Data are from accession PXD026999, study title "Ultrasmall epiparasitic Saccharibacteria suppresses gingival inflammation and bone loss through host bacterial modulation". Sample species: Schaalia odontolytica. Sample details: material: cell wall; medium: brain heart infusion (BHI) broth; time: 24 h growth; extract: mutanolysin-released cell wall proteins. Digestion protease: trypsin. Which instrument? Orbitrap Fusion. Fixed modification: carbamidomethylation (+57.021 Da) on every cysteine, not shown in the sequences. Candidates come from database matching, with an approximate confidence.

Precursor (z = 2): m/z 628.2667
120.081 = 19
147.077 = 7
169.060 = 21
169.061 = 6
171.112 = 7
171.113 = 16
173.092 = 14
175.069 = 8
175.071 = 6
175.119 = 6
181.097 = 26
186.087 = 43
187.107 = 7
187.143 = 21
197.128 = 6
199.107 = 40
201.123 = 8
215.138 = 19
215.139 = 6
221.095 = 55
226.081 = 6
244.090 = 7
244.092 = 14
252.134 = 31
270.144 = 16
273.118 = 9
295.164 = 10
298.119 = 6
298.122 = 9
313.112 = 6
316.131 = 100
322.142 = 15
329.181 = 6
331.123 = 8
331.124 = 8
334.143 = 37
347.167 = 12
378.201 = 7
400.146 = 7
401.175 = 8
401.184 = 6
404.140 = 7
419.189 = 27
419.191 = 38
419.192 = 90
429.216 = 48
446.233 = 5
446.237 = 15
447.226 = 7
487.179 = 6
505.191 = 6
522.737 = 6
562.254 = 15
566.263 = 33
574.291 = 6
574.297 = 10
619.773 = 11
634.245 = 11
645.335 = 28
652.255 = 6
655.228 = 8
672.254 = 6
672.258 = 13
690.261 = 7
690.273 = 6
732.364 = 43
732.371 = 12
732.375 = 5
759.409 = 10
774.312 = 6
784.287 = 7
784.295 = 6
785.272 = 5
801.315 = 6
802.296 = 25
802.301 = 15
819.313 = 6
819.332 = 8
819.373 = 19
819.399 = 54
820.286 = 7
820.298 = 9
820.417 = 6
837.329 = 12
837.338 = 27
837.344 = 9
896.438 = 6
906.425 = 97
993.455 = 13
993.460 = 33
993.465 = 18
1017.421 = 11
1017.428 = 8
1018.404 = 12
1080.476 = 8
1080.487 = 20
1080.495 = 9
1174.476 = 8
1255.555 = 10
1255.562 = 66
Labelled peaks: y2 (221.095), y3 (322.142), y4 (419.192), y5 (566.263), b2 (186.087), b3 (273.118), b7 (690.273), b8 (837.338), y4-H2O (401.184), b2-NH3 (169.060), b7-H2O (672.258), b8-H2O (819.332), b8-NH3 (820.298), b10-H2O (1017.428), b10-NH3 (1018.404), int. PTA-H2O (252.134), int. PTA (270.144), int. NDT-H2O (313.112), int. NDT (331.124), int. SSND (404.140), int. TFPT (447.226), immonium F (120.081)
Peptide call: GQSSNDTFPTAM
Certainty: high, 99%
Chemical formula: C51H78N14O21S | Calculated monoisotopic mass: 1254.5187 Da | Mass error: +0.1 ppm | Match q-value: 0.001 | Specificity: one end was not made by the enzyme | Residues whose order the peaks leave open: G1-Q2, S4-T7, A11-M12